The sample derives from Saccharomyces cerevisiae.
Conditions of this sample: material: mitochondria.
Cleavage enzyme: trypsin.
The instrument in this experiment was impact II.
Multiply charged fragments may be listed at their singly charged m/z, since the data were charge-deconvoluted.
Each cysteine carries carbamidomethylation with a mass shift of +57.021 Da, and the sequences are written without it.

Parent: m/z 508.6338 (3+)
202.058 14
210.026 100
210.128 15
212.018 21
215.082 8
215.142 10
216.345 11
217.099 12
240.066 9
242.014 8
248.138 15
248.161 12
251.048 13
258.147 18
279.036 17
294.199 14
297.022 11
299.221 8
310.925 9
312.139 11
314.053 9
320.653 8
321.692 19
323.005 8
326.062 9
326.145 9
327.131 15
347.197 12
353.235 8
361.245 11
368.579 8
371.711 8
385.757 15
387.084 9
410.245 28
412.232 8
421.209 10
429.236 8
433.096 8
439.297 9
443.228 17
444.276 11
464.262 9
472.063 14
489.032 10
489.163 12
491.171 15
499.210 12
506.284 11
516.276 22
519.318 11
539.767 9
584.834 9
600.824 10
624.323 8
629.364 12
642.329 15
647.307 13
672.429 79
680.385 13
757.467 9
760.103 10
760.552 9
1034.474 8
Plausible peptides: {"MTPLAQPLPTLLTK": "90%"}
Modified residues: none; Formula: C70H122N16O19S; Calculated monoisotopic mass: 1522.8793 Da; Intensity explained: 18%; Backbone bonds with an ion: 5 of 13; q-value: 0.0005; Measured neutral mass: 1522.880 Da; Residues whose order the peaks leave open: M1-L4, A5-Q6, P7-L8, P9-L11, T13-K14
Assigned peaks: y6 at 672.429 | b4 at 443.228 | b6 at 642.329 | y2 at 248.161 | b3-H2O at 312.139 | y3 at 361.245 | b6-H2O at 624.323 | b2-H2O at 215.082